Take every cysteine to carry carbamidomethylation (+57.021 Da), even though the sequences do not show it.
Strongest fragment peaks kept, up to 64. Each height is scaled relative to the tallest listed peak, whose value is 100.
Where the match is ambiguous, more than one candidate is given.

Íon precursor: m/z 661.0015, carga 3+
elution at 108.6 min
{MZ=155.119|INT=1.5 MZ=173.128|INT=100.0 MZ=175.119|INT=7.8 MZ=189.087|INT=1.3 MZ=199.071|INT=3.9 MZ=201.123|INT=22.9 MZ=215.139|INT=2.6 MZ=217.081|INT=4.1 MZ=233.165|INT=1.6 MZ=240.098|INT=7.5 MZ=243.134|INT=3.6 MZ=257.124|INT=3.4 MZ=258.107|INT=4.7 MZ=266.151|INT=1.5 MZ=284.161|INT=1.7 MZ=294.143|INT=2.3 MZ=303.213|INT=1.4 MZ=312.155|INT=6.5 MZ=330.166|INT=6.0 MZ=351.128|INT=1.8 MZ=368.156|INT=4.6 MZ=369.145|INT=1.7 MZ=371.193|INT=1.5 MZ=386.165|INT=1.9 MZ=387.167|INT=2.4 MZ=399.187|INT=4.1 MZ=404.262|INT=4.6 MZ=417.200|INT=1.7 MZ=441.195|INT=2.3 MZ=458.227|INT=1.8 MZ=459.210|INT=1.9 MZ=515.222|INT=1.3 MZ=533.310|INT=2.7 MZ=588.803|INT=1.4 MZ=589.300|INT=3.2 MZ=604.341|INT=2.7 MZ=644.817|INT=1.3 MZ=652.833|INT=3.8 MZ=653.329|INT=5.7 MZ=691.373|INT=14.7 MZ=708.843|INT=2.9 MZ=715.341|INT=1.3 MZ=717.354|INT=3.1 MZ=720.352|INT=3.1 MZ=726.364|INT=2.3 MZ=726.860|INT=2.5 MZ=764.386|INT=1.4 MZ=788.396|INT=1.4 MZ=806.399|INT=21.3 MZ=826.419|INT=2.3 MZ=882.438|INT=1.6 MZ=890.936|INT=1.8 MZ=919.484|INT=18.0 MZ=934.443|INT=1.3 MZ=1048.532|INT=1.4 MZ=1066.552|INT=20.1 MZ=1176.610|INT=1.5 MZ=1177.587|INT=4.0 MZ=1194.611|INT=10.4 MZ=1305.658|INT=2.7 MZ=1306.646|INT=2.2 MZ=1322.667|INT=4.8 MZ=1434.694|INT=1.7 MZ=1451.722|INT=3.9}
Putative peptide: SIESIEQQFLDSAETKR (high)
Mass error: +1.3 ppm
Cleavages seen: 15 of 16
Protein: Phosphoheptose isomerase (yraO, Q1LHS5)
Precursor neutral mass: 1979.983 Da
Assignments: a2 at 173.128, y1 at 175.119, int. ES-CO at 189.087, int. ES-H2O at 199.071, b2 at 201.123, int. IE-CO at 215.139, int. ES at 217.081, int. EQ-H2O at 240.098, int. IE at 243.134, int. QQ at 257.124, int. EQ at 258.107, y2 at 303.213, b3-H2O at 312.155, b3 at 330.166, int. EQQ-H2O at 368.156, int. IEQ at 371.193, int. EQQ at 386.165, b4-H2O at 399.187, y3 at 404.262, b4 at 417.200, int. SIEQ at 458.227, int. ESIE at 459.210, y4 at 533.310, y10-H2O++ at 588.803, y10-NH3++ at 589.300, y5 at 604.341, y11-H2O++ at 652.833, y11-NH3++ at 653.329, y6 at 691.373, y12-H2O++ at 717.354, y12++ at 726.364, y12++ isotope at 726.860, y7-H2O at 788.396, y7 at 806.399, y14++ at 826.419, y15++ at 890.936, y8 at 919.484, y9-H2O at 1048.532, y9 at 1066.552, y10-H2O at 1176.610, y10-NH3 at 1177.587, y10 at 1194.611, y11 at 1322.667, y12-NH3 at 1434.694, y12 at 1451.722

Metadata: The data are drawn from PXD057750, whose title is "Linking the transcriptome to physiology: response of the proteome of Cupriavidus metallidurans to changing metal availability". organism=Cupriavidus metallidurans CH34. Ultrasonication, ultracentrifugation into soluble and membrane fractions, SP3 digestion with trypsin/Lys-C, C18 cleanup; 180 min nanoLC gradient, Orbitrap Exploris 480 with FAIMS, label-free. The sample: medium: Tris-buffered mineral salt medium with sodium gluconate. The digesting enzyme was trypsin. Instrument: Orbitrap Exploris 480; fragmentation: HCD.